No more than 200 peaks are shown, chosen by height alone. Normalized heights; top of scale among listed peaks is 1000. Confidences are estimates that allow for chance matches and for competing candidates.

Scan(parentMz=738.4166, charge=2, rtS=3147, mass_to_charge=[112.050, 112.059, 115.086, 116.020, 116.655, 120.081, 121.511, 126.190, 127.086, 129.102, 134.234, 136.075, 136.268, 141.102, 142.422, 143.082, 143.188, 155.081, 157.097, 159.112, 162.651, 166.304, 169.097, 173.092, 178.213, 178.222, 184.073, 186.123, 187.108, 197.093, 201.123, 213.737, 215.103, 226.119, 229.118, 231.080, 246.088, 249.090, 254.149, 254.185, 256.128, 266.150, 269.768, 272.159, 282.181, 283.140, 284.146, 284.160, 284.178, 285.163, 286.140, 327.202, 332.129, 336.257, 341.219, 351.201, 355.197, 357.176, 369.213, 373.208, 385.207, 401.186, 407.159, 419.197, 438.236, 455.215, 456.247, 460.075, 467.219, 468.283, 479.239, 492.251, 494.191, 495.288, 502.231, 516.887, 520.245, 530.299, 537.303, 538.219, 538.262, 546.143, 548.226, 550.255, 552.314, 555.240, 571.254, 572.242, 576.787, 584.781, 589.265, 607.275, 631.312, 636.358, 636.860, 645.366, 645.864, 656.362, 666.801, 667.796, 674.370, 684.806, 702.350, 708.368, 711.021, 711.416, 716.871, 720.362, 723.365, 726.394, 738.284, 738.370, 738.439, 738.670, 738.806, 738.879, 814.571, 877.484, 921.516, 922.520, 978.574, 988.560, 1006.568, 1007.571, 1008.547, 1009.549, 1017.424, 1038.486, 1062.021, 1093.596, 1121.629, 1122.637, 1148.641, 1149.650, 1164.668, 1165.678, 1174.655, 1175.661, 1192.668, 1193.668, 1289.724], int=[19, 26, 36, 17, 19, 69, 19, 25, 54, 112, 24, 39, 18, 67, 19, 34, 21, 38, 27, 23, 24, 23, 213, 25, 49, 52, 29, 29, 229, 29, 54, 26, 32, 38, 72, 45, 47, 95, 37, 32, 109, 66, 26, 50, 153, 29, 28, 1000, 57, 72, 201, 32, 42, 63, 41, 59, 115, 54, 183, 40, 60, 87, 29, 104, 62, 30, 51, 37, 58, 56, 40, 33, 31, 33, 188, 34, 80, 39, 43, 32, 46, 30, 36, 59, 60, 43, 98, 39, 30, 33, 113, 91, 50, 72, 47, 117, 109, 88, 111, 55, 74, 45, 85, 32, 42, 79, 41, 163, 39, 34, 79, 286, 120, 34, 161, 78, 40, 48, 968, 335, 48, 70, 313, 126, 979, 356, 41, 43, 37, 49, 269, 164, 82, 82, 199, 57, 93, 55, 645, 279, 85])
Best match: VSPALSPVRSPTPPA
Confidence in the match: 0.99
Alternatives: n/a
Calculated monoisotopic mass: 1474.8144 Da
Mass error: +2.9 ppm
Explained intensity: 56%
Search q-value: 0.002
Protein: Espin (ESPN, B1AK53)
Residues: 695-709
Protein's organism: Homo sapiens
Observed mass: 1474.819 Da
Order taken from the database: V1-S2, P7-P11, P14-A15
Marked peaks:
284.160  b(3)
1008.547  y(10)
921.516  y(9)
1192.668  b(12)
1009.549  y(10) 13C
922.520  y(9) 13C
1193.668  b(12) 13C
1121.629  y(11)
187.108  b(2)
169.097  b(2)-H2O
286.140  int SPT
1164.668  a(12)
369.213  int SPAL
1122.637  y(11) 13C
282.181  int PAL
645.366  b(13)^2
355.197  b(4)
256.128  int SPA
645.864  b(13)^2 13C
1174.655  b(12)-H2O
1289.724  b(13)
285.163  b(3) 13C
636.358  b(13)-H2O^2
266.150  b(3)-H2O
385.207  y(4)
552.314  y(11)-H2O^2
1165.678  a(12) 13C
468.283  b(5)
1175.661  b(12)-H2O 13C
201.123  int LS
272.159  int ALS
636.860  b(13)-H2O^2 13C
537.303  b(6)-H2O
254.149  int ALS-H2O
708.368  y(7)-NH3
327.202  a(4)
159.112  a(2)

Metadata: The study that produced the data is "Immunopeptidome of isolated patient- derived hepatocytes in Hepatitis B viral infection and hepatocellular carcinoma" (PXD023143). The sample was taken from Homo sapiens. Conditions of this sample: extract: HLA-I bound peptides (immunoprecipitation). The peptides under study were measured in the absence of a protease digestion step. Instrument: Orbitrap Fusion Lumos; fragmentation: HCD.